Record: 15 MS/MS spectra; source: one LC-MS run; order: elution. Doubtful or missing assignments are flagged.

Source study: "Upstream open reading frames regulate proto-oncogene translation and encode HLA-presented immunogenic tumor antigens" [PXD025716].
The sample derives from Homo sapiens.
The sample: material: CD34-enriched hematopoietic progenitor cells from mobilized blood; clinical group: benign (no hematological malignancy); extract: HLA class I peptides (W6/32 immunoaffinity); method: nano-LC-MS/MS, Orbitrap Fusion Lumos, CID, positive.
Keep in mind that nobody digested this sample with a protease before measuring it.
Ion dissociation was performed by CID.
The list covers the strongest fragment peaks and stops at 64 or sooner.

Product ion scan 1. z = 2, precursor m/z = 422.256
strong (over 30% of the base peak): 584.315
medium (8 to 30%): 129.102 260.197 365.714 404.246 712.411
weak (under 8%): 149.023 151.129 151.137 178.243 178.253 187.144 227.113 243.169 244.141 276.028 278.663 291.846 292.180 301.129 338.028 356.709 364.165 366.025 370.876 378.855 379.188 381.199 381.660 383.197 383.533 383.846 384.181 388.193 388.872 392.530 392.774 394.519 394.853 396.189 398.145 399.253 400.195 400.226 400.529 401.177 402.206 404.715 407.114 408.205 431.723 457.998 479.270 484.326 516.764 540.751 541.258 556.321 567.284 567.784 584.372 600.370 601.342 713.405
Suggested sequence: SRSGPVKL (confidence 80%)
Measured neutral mass: 842.497 Da
What each peak is:
227.113: b2-NH3
243.169: y2-NH3
244.141: b2
260.197: y2
292.180: y6-NH3(2+)
356.709: b7(2+)
388.193: b4
556.321: a6
567.284: b6-NH3
584.315: b6
600.370: y6
712.411: b7

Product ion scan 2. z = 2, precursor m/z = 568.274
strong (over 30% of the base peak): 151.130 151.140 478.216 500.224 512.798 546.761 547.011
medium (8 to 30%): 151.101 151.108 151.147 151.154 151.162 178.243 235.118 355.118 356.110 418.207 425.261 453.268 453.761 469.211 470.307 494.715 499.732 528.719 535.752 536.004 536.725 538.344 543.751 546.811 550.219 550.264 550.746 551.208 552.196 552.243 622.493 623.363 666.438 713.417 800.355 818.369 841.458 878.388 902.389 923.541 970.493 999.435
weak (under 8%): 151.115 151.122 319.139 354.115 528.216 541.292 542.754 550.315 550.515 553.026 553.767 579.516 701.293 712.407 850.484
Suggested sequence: TRVLNQEEM(+15.99) (confidence 90%)
Modified residues: oxidation on M9; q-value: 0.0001; From protein: Caspase recruitment domain-containing protein 16 (CARD16, Q5EG05); Measured neutral mass: 1134.533 Da
What each peak is:
470.307: b4
552.196: y4
712.407: b6
841.458: b7
878.388: y7
970.493: b8
Looks chimeric with: HPPEEEVHY [z=2] - b2 235.118, y2 319.139, y3 418.207, b7 818.369, y7 902.389, y8 999.435

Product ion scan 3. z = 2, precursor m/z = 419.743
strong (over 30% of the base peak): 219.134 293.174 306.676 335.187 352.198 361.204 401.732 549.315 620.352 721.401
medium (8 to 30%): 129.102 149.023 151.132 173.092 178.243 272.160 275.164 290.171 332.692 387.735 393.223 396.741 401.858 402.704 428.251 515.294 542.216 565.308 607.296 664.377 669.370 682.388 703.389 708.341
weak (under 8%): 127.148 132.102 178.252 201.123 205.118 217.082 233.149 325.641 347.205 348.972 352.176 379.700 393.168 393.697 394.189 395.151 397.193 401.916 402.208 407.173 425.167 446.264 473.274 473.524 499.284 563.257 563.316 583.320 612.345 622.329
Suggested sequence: GVVHGVATV (confidence 99%)
Modified residues: none; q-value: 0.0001; From protein: Alpha-synuclein (SNCA, P37840); Measured neutral mass: 837.471 Da
What each peak is:
129.102: a2
173.092: AT internal
201.123: y2-H2O
219.134: y2
272.160: y3-H2O
275.164: b6(2+)
290.171: y3
332.692: y7-H2O(2+)
352.198: b8-H2O(2+)
361.204: b8(2+)
393.223: b4
428.251: y5-H2O
446.264: y5
549.315: b6
565.308: y6-H2O
583.320: y6
620.352: b7
664.377: y7-H2O
682.388: y7
703.389: b8-H2O
721.401: b8

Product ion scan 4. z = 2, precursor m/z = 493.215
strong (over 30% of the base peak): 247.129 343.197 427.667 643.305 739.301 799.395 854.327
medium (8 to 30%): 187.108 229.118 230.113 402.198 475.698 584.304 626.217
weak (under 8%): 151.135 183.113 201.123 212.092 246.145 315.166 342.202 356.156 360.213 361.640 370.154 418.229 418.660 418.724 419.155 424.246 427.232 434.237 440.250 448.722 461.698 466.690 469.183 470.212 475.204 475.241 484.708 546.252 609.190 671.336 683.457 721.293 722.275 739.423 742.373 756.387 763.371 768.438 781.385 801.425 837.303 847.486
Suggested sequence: SHDDGNIDL (confidence 90%)
Modified residues: none; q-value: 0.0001; From protein: Protein SON (SON, P18583); Measured neutral mass: 984.415 Da
What each peak is:
229.118: y2-H2O
247.129: y2
342.202: y3-H2O
360.213: y3
361.640: b7-NH3(2+)
370.154: b7(2+)
418.660: b8-H2O(2+)
419.155: b8-NH3(2+)
427.667: b8(2+)
609.190: b6-NH3
626.217: b6
721.293: b7-H2O
722.275: b7-NH3
739.301: b7
837.303: b8-NH3
854.327: b8
Looks chimeric with: TQLPGSSQPA [z=2] - y2 187.108, b2 230.113, y3 315.166, b3 343.197, y4 402.198, b4 440.250, y6 546.252, b6 584.304, y7 643.305, b7 671.336, y8 756.387, b8 799.395

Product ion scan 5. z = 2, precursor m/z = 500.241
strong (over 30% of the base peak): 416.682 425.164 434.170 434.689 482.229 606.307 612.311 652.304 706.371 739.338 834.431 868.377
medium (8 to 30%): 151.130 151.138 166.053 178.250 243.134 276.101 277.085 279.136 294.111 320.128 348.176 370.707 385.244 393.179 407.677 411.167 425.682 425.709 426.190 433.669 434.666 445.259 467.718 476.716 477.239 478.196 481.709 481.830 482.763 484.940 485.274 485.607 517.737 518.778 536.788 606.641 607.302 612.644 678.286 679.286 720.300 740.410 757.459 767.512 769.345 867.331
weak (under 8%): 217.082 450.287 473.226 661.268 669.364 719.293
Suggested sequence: SRSSSFSEL (confidence 65%)
Measured neutral mass: 998.467 Da
What each peak is:
243.134: y2-H2O
348.176: y3
434.689: b8(2+)
652.304: b6
739.338: b7
868.377: b8

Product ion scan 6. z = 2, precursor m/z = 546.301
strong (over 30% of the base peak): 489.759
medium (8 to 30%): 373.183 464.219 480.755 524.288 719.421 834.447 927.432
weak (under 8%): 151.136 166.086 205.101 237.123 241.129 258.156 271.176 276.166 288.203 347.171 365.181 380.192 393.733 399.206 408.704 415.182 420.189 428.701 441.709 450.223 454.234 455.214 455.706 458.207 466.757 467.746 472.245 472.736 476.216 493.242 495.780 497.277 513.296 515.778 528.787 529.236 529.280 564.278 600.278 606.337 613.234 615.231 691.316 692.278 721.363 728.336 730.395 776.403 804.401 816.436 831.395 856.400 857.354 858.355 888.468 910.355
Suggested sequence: TRDGNFLRL (confidence 99%)
Modified residues: none; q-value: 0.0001; From protein: Ubiquitin carboxyl-terminal hydrolase 19 (USP19, O94966); Measured neutral mass: 1090.587 Da
What each peak is:
241.129: b2-NH3
258.156: b2
271.176: y2-NH3
288.203: y2
373.183: b3
472.245: b8-NH3(2+)
480.755: b8(2+)
495.780: y8(2+)
691.316: b6
719.421: y6
776.403: a7
804.401: b7
816.436: y7-H2O
834.447: y7
Looks chimeric with: YHDIAQQAF [z=2] - y1 166.086, y2 237.123, y3 365.181, y4 493.242, y5 564.278, b5 600.278, b6 728.336, b7 856.400, b8 927.432

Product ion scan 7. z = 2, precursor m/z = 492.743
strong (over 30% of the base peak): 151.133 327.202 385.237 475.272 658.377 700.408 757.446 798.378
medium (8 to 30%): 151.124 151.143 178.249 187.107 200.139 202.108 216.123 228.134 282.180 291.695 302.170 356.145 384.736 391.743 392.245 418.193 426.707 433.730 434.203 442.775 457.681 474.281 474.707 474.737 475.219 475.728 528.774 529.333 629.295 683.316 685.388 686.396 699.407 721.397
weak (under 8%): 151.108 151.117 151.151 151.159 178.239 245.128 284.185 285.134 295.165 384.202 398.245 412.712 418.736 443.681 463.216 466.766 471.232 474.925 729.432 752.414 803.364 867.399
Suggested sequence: FHVSPDPSV (confidence 90%)
Modified residues: none; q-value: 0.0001; From protein: Disintegrin and metalloproteinase domain-containing protein 8 (ADAM8, P78325); Measured neutral mass: 983.471 Da
What each peak is:
187.107: y2-H2O
285.134: b2
302.170: y3
384.202: b3
434.203: b8(2+)
471.232: b4
683.316: b6
867.399: b8

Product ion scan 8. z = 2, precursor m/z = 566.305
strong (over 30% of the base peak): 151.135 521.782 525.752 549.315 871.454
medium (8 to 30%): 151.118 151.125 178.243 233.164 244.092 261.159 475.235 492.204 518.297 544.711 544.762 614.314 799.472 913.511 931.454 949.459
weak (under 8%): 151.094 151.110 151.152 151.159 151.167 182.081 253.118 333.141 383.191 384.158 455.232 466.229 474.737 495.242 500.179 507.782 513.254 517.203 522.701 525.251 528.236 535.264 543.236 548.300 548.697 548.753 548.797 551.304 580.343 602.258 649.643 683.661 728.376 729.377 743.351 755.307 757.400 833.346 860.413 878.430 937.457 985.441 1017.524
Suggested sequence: FLKEPALNEA (confidence 99%)
Modified residues: none; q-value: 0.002; From protein: Proteasome activator complex subunit 1 (PSME1, Q06323); Measured neutral mass: 1130.595 Da
What each peak is:
233.164: a2
261.159: b2
333.141: y3
518.297: b4
521.782: b9(2+)
614.314: y6
743.351: y7
799.472: b7
871.454: y8
913.511: b8

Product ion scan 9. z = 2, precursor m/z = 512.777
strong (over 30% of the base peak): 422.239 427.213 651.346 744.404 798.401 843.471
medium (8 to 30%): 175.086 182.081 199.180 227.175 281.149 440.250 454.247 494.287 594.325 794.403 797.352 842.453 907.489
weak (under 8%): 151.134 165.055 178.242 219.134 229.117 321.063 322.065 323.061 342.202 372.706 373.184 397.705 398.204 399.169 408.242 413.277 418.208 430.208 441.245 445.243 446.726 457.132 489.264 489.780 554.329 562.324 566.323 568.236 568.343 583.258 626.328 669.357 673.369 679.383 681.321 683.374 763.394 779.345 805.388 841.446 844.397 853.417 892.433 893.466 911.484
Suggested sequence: HPDLPLAVY (confidence 98%)
Modified residues: none; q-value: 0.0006; From protein: Delta-aminolevulinic acid dehydratase (ALAD, P13716); Measured neutral mass: 1023.539 Da
What each peak is:
182.081: y1
281.149: y2
372.706: b7(2+)
422.239: b8(2+)
562.324: y5
673.369: b6
744.404: b7
843.471: b8
Looks chimeric with: ILDDSHLLV [z=2] - b2 227.175, b3 342.202, y5 568.343, b6 681.321, y6 683.374, b7 794.403, y7 798.401, b8 907.489, y8 911.484

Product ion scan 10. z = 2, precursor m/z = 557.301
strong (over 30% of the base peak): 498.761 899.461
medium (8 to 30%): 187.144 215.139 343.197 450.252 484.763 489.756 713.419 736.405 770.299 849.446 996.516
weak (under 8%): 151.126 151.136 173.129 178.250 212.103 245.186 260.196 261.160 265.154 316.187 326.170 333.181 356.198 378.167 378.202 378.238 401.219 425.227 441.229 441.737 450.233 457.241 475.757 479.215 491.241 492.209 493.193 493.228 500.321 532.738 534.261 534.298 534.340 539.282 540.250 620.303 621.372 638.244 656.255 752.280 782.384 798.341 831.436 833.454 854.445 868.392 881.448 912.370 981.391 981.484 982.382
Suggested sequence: TLYDSRLFV (confidence 99%)
Modified residues: none; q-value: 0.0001; From protein: Trafficking protein particle complex subunit 9 (TRAPPC9, Q96Q05); Measured neutral mass: 1112.587 Da
What each peak is:
187.144: a2
215.139: b2
261.160: LF internal
265.154: y2
378.202: b3
378.238: y3
425.227: b7(2+)
441.229: y7-H2O(2+)
450.233: y7(2+)
479.215: LYDS internal
489.756: b8-H2O(2+)
493.228: b4
498.761: b8(2+)
534.340: y4
621.372: y5
736.405: y6
831.436: b7-H2O
849.446: b7
881.448: y7-H2O
899.461: y7
996.516: b8

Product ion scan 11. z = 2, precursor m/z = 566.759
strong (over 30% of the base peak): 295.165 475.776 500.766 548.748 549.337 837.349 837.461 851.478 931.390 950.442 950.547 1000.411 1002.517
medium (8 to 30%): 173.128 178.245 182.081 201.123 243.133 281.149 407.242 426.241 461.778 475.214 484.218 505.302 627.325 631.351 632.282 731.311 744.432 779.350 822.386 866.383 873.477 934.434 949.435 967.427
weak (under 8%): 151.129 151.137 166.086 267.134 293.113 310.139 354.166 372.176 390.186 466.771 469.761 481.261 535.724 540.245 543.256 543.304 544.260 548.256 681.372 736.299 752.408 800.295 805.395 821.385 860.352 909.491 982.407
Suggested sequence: SHYPFFSTF (confidence 90%)
Modified residues: none; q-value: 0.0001; From protein: MAP kinase-activating death domain protein (MADD, Q8WXG6); Measured neutral mass: 1131.503 Da
What each peak is:
166.086: y1
267.134: y2
354.166: y3
475.214: b8-H2O(2+)
484.218: b8(2+)
632.282: b5
779.350: b6
866.383: b7
967.427: b8

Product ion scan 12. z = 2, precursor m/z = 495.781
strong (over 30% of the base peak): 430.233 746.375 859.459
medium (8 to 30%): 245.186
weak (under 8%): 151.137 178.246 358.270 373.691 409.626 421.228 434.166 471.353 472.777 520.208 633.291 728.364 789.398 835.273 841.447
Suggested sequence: M(+15.99)VDGTLLLL (confidence 85%); MTAESILLL (confidence 10%)
More than one sequence is compatible with the scan.
Modified residues: oxidation on M1; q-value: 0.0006; From protein: HLA class I histocompatibility antigen, alpha chain E (HLA-E, P13747); Measured neutral mass: 989.547 Da
What each peak is (best match):
245.186: y2
358.270: y3
471.353: y4
520.208: b5
633.291: b6
728.364: b7-H2O
746.375: b7
841.447: b8-H2O
859.459: b8

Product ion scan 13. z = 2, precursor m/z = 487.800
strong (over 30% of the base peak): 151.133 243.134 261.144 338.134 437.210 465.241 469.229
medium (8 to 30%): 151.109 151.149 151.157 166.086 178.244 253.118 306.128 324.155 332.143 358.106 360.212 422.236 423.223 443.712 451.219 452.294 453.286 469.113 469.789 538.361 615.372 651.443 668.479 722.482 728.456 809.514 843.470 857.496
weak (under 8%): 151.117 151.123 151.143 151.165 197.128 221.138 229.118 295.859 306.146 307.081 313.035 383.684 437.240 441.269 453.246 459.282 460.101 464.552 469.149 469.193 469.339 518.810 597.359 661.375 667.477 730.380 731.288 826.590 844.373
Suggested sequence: LPITLIASF (confidence 90%)
Modified residues: none; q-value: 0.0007; From protein: La-related protein 1 (LARP1, Q6PKG0); Measured neutral mass: 973.585 Da
What each peak is:
166.086: y1
253.118: y2
306.146: y3-H2O
324.155: y3
437.240: y4
538.361: b5
651.443: b6
722.482: b7
809.514: b8
Looks chimeric with: SLISTILEV [z=2] - y3 360.212, b6 615.372, y6 661.375, b7 728.456, b8 857.496

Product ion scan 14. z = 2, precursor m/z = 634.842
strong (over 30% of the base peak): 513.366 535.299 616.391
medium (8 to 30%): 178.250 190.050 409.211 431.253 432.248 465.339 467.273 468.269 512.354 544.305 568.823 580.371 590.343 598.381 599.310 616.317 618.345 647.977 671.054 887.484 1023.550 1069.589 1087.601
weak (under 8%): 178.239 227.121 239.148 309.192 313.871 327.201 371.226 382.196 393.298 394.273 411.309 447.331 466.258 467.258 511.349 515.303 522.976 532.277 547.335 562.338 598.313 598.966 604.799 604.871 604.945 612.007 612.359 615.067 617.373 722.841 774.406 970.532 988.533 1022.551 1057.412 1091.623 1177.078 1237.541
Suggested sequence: SPYALELLTVY (confidence 90%)
Modified residues: none; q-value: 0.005; From protein: 2'-5'-oligoadenylate synthase 2 (OAS2, P29728); Measured neutral mass: 1267.669 Da
What each peak is:
382.196: y3
532.277: b5
774.406: b7
887.484: b8
970.532: b9-H2O
988.533: b9
1069.589: b10-H2O
1087.601: b10

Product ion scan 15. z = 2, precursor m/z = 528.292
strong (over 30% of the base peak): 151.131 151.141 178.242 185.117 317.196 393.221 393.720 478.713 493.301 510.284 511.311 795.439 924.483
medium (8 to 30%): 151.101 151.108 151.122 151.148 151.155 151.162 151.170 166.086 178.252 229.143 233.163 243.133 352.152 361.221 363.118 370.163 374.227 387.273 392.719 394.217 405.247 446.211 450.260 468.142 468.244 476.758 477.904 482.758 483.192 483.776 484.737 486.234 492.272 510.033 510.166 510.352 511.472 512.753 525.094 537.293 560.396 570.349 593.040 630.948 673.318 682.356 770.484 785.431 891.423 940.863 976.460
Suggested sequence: ALWDPVIEL (confidence 90%)
Modified residues: none; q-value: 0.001; From protein: Small subunit processome component 20 homolog (UTP20, O75691); Measured neutral mass: 1054.569 Da
What each peak is:
243.133: y2-H2O
374.227: y3
486.234: b4
570.349: y5
682.356: b6
795.439: b7
924.483: b8